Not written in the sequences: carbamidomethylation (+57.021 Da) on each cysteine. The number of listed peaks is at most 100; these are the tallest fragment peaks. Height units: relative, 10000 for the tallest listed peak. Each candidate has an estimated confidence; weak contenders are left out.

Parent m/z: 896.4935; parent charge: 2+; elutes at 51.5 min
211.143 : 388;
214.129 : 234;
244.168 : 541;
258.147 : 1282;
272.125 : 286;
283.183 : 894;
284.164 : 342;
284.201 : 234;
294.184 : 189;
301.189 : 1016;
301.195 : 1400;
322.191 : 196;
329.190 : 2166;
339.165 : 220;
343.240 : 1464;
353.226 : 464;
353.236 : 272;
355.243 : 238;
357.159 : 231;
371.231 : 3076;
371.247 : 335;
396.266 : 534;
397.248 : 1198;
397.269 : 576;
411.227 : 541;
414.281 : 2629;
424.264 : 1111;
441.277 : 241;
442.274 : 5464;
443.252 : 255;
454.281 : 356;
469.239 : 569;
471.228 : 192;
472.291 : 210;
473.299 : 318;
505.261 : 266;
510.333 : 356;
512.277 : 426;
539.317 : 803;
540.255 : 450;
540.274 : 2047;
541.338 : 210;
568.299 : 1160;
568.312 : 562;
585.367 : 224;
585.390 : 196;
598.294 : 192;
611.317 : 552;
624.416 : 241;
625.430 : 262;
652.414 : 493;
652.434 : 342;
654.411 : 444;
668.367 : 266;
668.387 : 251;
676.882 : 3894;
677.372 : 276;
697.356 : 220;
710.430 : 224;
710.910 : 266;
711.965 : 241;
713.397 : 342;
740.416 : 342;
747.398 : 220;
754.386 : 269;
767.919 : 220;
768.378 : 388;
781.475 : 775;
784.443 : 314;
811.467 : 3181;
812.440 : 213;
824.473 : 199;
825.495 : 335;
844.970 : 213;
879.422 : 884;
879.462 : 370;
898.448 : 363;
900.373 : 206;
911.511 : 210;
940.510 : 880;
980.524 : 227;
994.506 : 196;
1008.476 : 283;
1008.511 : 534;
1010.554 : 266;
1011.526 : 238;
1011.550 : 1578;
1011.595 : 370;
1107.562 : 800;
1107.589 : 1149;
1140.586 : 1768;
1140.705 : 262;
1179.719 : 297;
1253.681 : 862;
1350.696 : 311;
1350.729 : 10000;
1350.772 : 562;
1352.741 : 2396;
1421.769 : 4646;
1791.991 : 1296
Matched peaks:
ion	m/z
y12	1350.729
b5	442.274
y13	1421.769
y7	811.467
b4	371.231
int(PIEAE)	540.274
y10	1140.586
y3	343.240
precursor	1791.991
b3	258.147
b5-H2O	424.264
y8	940.510
y11	1253.681
b6	539.317
y2	244.168
int(APIE)	411.227
b7	652.414
b4-H2O	353.226
a7	624.416
y9	1011.526
int(GLL)	284.201
y5	585.367
y14++	767.919
y4	472.291
y15++	824.473
y9-NH3	994.506
Peptide matches:
#1 SGLLAPIEAEPELEVPK: 99%
Mods: none | Theoretical neutral mass: 1790.9666 Da | Precursor mass error: +3.3 ppm | Bonds covered: 13 of 16 | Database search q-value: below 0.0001 | Neutral mass: 1790.972 Da | Order taken from the database: S1-G2, P11-E12, P16-K17

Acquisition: The sample was sourced from Arabidopsis thaliana. Sample details: material: seedlings; time: 10 days; extract: anti-GFP immunoprecipitation. Digestion of the proteins employed trypsin. These are CID spectra acquired on timsTOF Pro.